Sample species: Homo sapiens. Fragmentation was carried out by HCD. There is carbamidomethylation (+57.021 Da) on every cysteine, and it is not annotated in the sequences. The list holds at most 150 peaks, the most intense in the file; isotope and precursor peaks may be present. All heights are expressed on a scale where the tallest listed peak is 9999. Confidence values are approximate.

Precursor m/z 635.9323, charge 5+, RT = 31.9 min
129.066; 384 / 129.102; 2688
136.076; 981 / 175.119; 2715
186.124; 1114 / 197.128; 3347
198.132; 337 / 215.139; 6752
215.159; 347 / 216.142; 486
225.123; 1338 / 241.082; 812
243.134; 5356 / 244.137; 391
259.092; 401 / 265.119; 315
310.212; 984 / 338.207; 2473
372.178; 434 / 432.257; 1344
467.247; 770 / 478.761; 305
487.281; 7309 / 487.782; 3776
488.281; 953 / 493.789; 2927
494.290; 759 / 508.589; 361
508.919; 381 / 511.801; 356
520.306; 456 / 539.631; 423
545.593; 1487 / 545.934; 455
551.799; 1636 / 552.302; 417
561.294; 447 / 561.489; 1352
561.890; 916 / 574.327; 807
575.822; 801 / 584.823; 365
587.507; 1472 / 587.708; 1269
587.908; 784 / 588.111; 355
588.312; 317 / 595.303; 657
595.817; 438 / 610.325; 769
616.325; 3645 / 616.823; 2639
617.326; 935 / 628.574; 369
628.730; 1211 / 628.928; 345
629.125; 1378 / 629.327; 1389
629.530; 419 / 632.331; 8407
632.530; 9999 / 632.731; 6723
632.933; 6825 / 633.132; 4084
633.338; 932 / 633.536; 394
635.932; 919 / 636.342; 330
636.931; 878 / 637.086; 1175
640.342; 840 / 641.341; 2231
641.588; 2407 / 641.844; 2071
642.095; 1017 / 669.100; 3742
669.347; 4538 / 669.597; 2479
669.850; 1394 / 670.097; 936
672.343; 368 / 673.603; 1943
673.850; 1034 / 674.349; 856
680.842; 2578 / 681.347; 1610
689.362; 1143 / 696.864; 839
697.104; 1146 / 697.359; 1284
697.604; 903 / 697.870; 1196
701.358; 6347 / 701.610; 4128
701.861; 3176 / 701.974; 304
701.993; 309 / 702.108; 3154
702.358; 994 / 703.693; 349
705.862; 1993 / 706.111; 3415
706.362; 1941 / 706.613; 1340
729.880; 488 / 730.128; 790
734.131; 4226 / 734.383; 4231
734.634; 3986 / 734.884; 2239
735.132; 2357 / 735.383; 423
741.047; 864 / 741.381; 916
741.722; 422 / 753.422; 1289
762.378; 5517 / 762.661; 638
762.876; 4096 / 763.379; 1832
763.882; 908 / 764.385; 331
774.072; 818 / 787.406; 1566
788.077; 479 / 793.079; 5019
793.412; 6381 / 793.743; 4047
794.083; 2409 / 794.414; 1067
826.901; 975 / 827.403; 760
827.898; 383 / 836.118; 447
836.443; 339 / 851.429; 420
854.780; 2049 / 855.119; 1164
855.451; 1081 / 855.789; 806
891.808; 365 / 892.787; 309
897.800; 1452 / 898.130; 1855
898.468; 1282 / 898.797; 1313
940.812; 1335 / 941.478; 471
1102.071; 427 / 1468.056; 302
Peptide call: ELLEEGKGVIRGNKEYEEEKRQEKER [0.99]
Chemical formula: C134H223N41O48
Theoretical neutral mass: 3174.6269 Da
Error: -0.6 ppm
Neutral mass: 3174.625 Da
Annotated peaks:
m/z 136.076: imm(Y)
m/z 175.119: y1
m/z 186.124: int(GK)
m/z 215.139: a2
m/z 216.142: a2 13C
m/z 225.123: b2-H2O
m/z 241.082: int(EE-H2O)
m/z 243.134: b2
m/z 244.137: b2 13C
m/z 259.092: int(EE)
m/z 338.207: b3-H2O
m/z 372.178: int(LEE)
m/z 432.257: y3
m/z 467.247: b4-H2O
m/z 478.761: y7-NH3++
m/z 487.281: y7++
m/z 487.782: y7++ 13C
m/z 488.281: y7++ 13C2
m/z 508.589: y11+++
m/z 508.919: y11+++ 13C
m/z 551.799: y8++
m/z 552.302: y8++ 13C
m/z 561.294: y4
m/z 587.507: y24^5
m/z 587.708: y24^5 13C
m/z 587.908: y24^5 13C2
m/z 588.111: y24^5 13C3
m/z 616.325: y9++
m/z 616.823: y9++ 13C
m/z 617.326: y9++ 13C2
m/z 632.331: precursor-H2O^5
m/z 632.530: precursor-NH3^5
m/z 632.731: precursor-NH3^5 13C
m/z 632.933: precursor-NH3^5 13C2
m/z 633.132: precursor-NH3^5 13C3
m/z 635.932: precursor^5
m/z 680.842: y10++
m/z 681.347: y10++ 13C
m/z 689.362: y5
m/z 741.047: y17+++
m/z 741.381: y17+++ 13C
m/z 741.722: y17+++ 13C2
m/z 753.422: b14-H2O++
m/z 762.378: y11++
m/z 762.876: y11++ 13C
m/z 763.379: y11++ 13C2
m/z 763.882: y11++ 13C3
m/z 774.072: y18+++
m/z 793.079: y19+++
m/z 793.412: y19+++ 13C
m/z 793.743: y19+++ 13C2
m/z 794.083: y19+++ 13C3
m/z 826.901: y12++
m/z 827.403: y12++ 13C
m/z 827.898: y12++ 13C2
m/z 854.780: y21+++
m/z 855.119: y21+++ 13C
m/z 855.451: y21+++ 13C2
m/z 855.789: y21+++ 13C3
m/z 897.800: y22+++
m/z 898.130: y22+++ 13C
m/z 898.468: y22+++ 13C2
m/z 898.797: y22+++ 13C3
m/z 940.812: y23+++
m/z 1102.071: y17-H2O++